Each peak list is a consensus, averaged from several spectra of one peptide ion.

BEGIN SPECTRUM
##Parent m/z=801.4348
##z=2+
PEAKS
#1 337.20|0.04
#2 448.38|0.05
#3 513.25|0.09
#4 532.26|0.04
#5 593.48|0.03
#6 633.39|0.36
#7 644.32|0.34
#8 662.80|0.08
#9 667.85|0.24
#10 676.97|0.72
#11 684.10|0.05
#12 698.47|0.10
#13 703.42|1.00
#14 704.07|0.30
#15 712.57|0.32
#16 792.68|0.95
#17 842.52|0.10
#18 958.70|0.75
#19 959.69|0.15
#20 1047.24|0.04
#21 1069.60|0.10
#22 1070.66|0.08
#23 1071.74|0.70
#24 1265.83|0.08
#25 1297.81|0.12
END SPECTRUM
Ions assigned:
m/z 337.20: y3
m/z 644.32: y6
m/z 1069.60: y10
m/z 958.70: b6
m/z 1071.74: b7
m/z 1265.83: b9
m/z 633.39: b9(2+)
m/z 676.97: b10(2+)
m/z 712.57: b11(2+)
m/z 513.25: y5-18
m/z 842.52: y8 or b5-17
m/z 792.68: p-18(2+)
m/z 959.69: b6+i
m/z 1070.66: y10+i
Candidates, best first:
- [iTRAQ8plex]-VENIVVIGHSAC[Carbamidomethyl] (confidence 99%)
Modified residues: an iTRAQ 8-plex tag on the N-terminus and carbamidomethylation on C12; Molecular formula: C62[13C]7H116N19[15N]O21S; Calculated monoisotopic mass: 1600.8550 Da; Backbone bonds with an ion: 6 of 11; Order not shown by the fragments: V1-E2, N3-V6, G8-H9

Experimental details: The sample analysed here came from Arabidopsis thaliana. Tandem mass spectra were obtained by CID. Fragment masses are of low resolution, good to about 0.5 m/z.